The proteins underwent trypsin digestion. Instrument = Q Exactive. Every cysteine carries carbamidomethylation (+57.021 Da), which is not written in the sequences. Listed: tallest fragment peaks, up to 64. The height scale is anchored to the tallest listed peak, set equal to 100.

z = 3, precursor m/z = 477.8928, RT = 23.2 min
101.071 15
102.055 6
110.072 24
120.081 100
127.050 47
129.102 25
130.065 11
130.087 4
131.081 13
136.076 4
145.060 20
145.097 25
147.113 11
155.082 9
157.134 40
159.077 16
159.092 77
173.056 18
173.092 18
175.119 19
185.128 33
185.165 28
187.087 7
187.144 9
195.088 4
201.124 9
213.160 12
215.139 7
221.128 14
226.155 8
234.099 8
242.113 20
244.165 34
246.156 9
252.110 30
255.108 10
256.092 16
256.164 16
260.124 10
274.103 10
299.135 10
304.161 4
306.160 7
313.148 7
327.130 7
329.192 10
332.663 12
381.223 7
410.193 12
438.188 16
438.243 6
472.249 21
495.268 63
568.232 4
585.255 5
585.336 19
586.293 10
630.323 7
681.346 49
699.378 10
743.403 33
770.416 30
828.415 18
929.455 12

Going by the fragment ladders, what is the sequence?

The neutral mass calculated from the precursor m/z 477.8928 and charge 3+ is 1430.657 Da.

With water plus a proton (19.018) as the starting point, the y ladder from the C-terminus reads:
y1 147.113: +128.095 = K
y2 244.165: +97.052 = P
y3 381.223: +137.058 = H
y4 438.243: +57.020 = G
y5 495.268: +57.025 = G
y6 681.346: +186.078 = W
y7 828.415: +147.069 = F
y8 929.455: +101.040 = T
From the last y ion to the whole peptide (MH+): 502.21 = an unassigned stretch

b series, read from the N-terminus, beginning at a proton (1.007):
b2 173.056: +172.049 = a gap consistent with D + G
b3 274.103: +101.047 = T

b 274.103 plus y 929.455 differs from the neutral mass plus two protons by 229.11 = a gap consistent with Q + T

What the steps support is {172.049}T{229.11}TFWGGHPK; they leave the rest open.

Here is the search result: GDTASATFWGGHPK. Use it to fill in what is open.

The gap of 172.049 is GD, calculated 172.048.
The gap of 229.11 is ASA, calculated 229.106.
The peptide's calculated mass is 1430.658 Da.

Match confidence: firm
What each peak is: 120.081 -> imm. F, 159.092 -> imm. W, 495.268 -> y5, 681.346 -> y6, 244.165 -> y2, 252.110 -> int. GGH, 129.102 -> y1-18, 145.097 -> int. TA-28, 110.072 -> imm. H, 145.060 -> a2, 242.113 -> int. TAS-18, 828.415 -> y7, 173.092 -> int. TA, 173.056 -> b2, 256.092 -> b3-18, 159.077 -> int. AS, 438.188 -> int. WGGH, 131.081 -> int. AS-28, 332.663 -> y6-17^2, 929.455 -> y8, 147.113 -> y1, 260.124 -> int. TAS, 274.103 -> b3, 155.082 -> int. TA-18, 226.155 -> y2-18, 327.130 -> b4-18, 381.223 -> y3, 438.243 -> y4, 195.088 -> int. GH, 130.087 -> y1-17